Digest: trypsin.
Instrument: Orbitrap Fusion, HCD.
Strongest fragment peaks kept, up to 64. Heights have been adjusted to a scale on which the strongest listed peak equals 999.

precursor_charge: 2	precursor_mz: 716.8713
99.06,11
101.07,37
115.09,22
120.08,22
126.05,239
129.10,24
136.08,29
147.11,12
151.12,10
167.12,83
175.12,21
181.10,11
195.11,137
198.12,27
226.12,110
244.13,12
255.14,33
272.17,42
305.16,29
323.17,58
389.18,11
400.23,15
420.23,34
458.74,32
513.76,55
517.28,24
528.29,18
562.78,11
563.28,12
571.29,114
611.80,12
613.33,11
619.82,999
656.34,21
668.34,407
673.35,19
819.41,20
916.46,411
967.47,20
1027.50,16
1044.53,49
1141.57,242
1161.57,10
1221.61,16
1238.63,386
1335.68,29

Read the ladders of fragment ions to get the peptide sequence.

Precursor neutral mass is 1431.728 Da (m/z 716.8713, charge state 2+).

Take water plus a proton (19.018) as the start and read the y series from the C-terminus:
y1 175.12: +156.10 = R
y2 272.17: +97.05 = P
y3 400.23: +128.06 = Q
y4 528.29: +128.06 = Q
y5 656.34: +128.05 = Q
y6 819.41: +163.07 = Y
y7 916.46: +97.05 = P
y8 1044.53: +128.07 = Q
y9 1141.57: +97.04 = P
y10 1238.63: +97.06 = P
y11 1335.68: +97.05 = P
Interval from the last y ion to the full peptide (MH+): 97.06 = P

Starting from a proton (1.007), the b series reads from the N-terminus:
b2 195.11: +194.10 = perhaps P + P
b? 517.28: +322.17 = an unassigned stretch
b? 1161.57: +644.29 = an unassigned stretch
Delta mass, final b ion to full peptide (MH+ minus water): 253.15 = a gap (could be P + R, in either order)

Peptide matched to the spectrum: PPPPQPYQQQPR, computed mass 1431.726 Da.

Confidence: near certain, 99%
Fragment assignments: 101.07 = immonium Q; 136.08 = immonium Y; 167.12 = a2; 175.12 = y1; 195.11 = b2; 198.12 = int. PQ-CO; 226.12 = int. PQ; 255.14 = y2-NH3; 272.17 = y2; 323.17 = int. PPQ; 389.18 = int. QPY; 400.23 = y3; 420.23 = int. PPPQ; 458.74 = y7++; 517.28 = b5; 528.29 = y4; 562.78 = y9-NH3++; 563.28 = y9-NH3++ isotope; 571.29 = y9++; 619.82 = y10++; 656.34 = y5; 668.34 = y11++; 819.41 = y6; 916.46 = y7; 1027.50 = y8-NH3; 1044.53 = y8; 1141.57 = y9; 1161.57 = b10; 1221.61 = y10-NH3; 1238.63 = y10; 1335.68 = y11